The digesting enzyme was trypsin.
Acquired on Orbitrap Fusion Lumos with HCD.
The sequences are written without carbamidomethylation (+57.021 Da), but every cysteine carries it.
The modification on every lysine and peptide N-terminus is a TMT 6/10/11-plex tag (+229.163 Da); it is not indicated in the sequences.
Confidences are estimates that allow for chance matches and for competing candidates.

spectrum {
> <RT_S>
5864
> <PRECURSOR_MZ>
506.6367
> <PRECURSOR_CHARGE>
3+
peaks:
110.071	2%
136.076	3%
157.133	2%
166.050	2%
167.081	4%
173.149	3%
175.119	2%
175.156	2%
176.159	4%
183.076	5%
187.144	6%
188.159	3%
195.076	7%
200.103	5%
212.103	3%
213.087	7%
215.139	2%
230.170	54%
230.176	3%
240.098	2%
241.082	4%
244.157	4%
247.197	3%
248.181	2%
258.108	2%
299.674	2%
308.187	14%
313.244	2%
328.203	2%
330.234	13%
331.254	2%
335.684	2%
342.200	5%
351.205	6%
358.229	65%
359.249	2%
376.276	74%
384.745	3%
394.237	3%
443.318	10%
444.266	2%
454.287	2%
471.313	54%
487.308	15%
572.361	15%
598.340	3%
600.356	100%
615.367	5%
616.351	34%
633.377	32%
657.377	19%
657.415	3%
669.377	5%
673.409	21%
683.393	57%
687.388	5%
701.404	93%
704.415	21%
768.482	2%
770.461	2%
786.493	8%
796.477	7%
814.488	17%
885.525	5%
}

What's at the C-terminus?
Lysine, symbol K.

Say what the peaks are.
376.28,y1 +K
633.38,y3 +QE
704.42,y4 +A
358.23,b1 +Q
471.31,b2 +L
600.36,b3 +E
701.40,b4 +T
814.49,b5 +L
885.53,b6 +A
359.25,y1-NH3
487.31,y2-H2O
244.16,y2-H2O 2+
615.37,y3-H2O
616.35,y3-NH3
308.19,y3-H2O 2+
687.39,y4-NH3
454.29,b2-NH3
683.39,b4-H2O
796.48,b5-H2O
330.23,a1
443.32,a2
572.36,a3
673.41,a4
786.49,a5
187.14,int(TL-CO)
200.10,int(AQ)
215.14,int(TL)
240.10,int(QE-H2O)
258.11,int(QE)
230.17,intact tag

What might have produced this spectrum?
QLETLAQEK (0.99)